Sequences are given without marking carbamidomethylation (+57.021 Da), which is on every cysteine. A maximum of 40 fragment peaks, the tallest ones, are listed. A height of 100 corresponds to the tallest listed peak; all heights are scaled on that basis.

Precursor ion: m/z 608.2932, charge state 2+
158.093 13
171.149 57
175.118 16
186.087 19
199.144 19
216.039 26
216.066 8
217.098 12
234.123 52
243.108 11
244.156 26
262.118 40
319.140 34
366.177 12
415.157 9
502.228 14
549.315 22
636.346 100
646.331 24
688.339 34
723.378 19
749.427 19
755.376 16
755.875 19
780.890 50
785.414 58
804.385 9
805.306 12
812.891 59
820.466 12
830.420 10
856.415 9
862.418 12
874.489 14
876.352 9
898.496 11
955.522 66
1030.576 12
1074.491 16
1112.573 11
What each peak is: y1 at 175.118; y6 at 688.339; b4 at 415.157; y1-NH3 at 158.093
Candidates:
  DGNQIPGFPDR (0.90)
Modified residues: none
Calculated monoisotopic mass: 1214.5680 Da
Mass error: +3.2 ppm
Bonds covered: 3 of 10
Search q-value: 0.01
Protein match: Rab-like protein 3 (RABL3, Q32LJ6)
Protein positions: 212-222
Order taken from the database: D1-Q4, P6-D10
Probable second peptide in the scan: VVDEREQM(ox)AISGGFIR/3 at m/z 608.31, with b2 at 199.144; y5 at 549.315; y6 at 636.346; y7 at 749.427; y8 at 820.466; b7 at 856.415; b9 at 1074.491

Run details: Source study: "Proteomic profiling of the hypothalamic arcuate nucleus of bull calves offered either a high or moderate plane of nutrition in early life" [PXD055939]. Sample species: Bos taurus. Conditions of this sample: material: hypothalamic arcuate nucleus. Peptides were produced with trypsin as the protease. Instrument: Q Exactive HF; fragmentation: HCD.